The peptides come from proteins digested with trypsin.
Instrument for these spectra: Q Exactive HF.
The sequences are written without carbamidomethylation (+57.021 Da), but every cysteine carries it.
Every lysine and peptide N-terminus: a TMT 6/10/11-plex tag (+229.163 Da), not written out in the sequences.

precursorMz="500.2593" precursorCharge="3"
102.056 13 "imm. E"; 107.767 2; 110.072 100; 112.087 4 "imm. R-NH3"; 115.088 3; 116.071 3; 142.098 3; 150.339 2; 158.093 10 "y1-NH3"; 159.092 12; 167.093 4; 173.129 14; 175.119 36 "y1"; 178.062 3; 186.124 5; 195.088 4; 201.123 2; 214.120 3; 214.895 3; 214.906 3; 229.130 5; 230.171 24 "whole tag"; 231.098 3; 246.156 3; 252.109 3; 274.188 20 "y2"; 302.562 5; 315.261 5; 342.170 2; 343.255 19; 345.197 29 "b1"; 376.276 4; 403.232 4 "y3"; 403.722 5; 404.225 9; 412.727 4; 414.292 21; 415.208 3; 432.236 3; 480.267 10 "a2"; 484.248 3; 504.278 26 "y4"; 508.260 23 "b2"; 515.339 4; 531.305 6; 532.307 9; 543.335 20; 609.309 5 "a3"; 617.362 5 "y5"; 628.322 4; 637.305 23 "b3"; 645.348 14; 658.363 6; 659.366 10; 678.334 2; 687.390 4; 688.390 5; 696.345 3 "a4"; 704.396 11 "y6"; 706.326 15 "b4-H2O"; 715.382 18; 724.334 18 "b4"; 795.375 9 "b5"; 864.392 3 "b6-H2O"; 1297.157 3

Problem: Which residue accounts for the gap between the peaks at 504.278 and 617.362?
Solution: Between the peaks lies a gap of 113.084, matching leucine or isoleucine (L/I), for which the residue mass is 113.084.

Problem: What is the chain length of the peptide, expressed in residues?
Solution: It contains 11 residues.

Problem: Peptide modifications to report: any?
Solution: None.

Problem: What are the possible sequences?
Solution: DYESASLTEVR
Assignment confidence: firm, 99%
Other candidates: none

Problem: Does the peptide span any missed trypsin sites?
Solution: Missed cleavages: none.

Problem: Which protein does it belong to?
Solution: Alpha-actinin-2 (Actn2, Q9JI91), residues 428 to 438.

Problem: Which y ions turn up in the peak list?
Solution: y1, y2, y3, y4, y5 and y6.